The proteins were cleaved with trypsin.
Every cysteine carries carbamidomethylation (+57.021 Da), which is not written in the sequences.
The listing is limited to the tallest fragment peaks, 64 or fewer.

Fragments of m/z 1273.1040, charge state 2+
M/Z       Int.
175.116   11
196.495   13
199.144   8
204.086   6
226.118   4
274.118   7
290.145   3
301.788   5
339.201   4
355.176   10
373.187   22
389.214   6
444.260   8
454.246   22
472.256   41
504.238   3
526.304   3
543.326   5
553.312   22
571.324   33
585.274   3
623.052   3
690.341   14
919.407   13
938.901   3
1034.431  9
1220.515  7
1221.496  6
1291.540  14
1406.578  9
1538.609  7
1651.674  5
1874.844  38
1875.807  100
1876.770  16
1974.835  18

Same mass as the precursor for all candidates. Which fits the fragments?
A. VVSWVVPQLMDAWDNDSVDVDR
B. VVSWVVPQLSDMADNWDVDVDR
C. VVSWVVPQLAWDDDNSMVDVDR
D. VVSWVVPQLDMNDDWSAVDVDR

A, which is VVSWVVPQLMDAWDNDSVDVDR.

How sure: firm, 99%
Interpreted peaks:
175.12,y(1)
290.15,y(2)
389.21,y(3)
504.24,y(4)
690.34,y(6)
919.41,y(8)
1034.43,y(9)
1220.52,y(10)
1291.54,y(11)
1406.58,y(12)
1875.81,y(16)
199.14,b(2)
472.26,b(4)
571.32,b(5)
454.25,b(4)-18
553.31,b(5)-18
444.26,a(4)
543.33,a(5)
226.12,int. PQ
274.12,int. SW
339.20,int. PQL
355.18,int. VSW-18
373.19,int. VSW